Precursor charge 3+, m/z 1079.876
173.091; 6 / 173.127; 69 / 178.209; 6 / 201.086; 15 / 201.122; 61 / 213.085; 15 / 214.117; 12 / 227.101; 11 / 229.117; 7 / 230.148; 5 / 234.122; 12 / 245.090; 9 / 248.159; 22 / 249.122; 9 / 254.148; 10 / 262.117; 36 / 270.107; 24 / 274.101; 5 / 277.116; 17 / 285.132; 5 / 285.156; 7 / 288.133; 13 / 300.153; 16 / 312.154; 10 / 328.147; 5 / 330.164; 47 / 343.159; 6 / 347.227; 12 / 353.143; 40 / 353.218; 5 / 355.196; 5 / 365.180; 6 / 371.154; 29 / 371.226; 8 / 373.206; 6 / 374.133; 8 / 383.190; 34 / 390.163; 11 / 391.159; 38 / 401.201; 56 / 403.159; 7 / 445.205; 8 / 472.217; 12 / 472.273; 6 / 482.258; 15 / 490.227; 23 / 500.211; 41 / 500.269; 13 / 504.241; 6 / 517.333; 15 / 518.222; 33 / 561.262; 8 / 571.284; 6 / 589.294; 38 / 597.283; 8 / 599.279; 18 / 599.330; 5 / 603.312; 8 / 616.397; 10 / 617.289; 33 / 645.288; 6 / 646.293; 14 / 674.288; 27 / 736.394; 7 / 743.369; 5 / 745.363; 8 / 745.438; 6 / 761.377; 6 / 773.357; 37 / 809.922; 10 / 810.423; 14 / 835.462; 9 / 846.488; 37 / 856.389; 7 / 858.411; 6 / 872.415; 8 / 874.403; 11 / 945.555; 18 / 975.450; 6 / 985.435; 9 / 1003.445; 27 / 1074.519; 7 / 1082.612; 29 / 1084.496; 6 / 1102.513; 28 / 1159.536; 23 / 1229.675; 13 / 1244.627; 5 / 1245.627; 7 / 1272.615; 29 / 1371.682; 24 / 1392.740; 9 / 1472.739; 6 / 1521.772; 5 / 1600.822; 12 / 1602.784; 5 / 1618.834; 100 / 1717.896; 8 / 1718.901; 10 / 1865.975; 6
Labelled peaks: 248.159 -> y2 +TK, 347.227 -> y3 +V, 517.333 -> y5 +GL, 616.397 -> y6 +V, 745.438 -> y7 +E, 846.488 -> y8 +T, 945.555 -> y9 +V, 1082.612 -> y10 +H, 1229.675 -> y11 +F, 1392.740 -> y12 +Y, 1521.772 -> y13 +E, 1618.834 -> y14 +P, 809.922 -> y14 2+, 1717.896 -> y15 +V, 201.122 -> b2 +TV, 330.164 -> b3 +E, 401.201 -> b4 +A, 500.269 -> b5 +V, 761.377 -> b7 +NF, 1272.615 -> b12, 230.148 -> y2-H2O, 1600.822 -> y14-H2O, 312.154 -> b3-H2O, 383.190 -> b4-H2O, 482.258 -> b5-H2O, 597.283 -> b6-NH3, 743.369 -> b7-H2O, 872.415 -> b8-H2O, 173.127 -> a2, 373.206 -> a4, 472.273 -> a5, 173.091 -> internal-EA-CO, 201.086 -> internal-EA, 213.085 -> internal-PD, 214.117 -> internal-VN, 227.101 -> internal-PE, 229.117 -> internal-VE, 234.122 -> internal-NF-CO, 249.122 -> internal-TF, 262.117 -> internal-NF, 270.107 -> internal-PDG, 274.101 -> internal-DGT, 277.116 -> internal-FE, 285.132 -> internal-FH, 285.156 -> internal-AVN, 300.153 -> internal-VEA, 371.154 -> internal-PDGT, 371.226 -> internal-GLVT, 390.163 -> internal-PEY, 391.159 -> internal-NFE, 490.227 -> internal-VNFE, 504.241 -> internal-NFEL, 518.222 -> internal-PDGTF, 617.289 -> internal-PDGTFV, 674.288 -> internal-PEYFH, 773.357 -> internal-PEYFHV, 810.423 -> y14 2+ isotope, 1718.901 -> y15 isotope
Leading candidate: TVEAVNFELPDGTFVPEYFHVTEVGLVTK
Reliability: near certain
PTMs: none
Calculated mass: 3236.6281 Da
Backbone bonds with an ion: 19 of 28
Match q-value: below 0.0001
Species: Flavobacterium johnsoniae
Precursor neutral mass: 3236.606 Da
Order taken from the database: T1-V2, N6-F7, E8-G12, T13-F14, G25-L26, T28-K29

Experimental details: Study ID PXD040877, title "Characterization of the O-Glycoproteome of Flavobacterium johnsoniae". Sampled organism(s): Flavobacterium johnsoniae UW101. Experimental condition: strain: UW101; material: soluble fraction; extract: SDS-PAGE gel bands, trypsin digest. The protease here was trypsin. What were the spectra measured on? Orbitrap Fusion Lumos.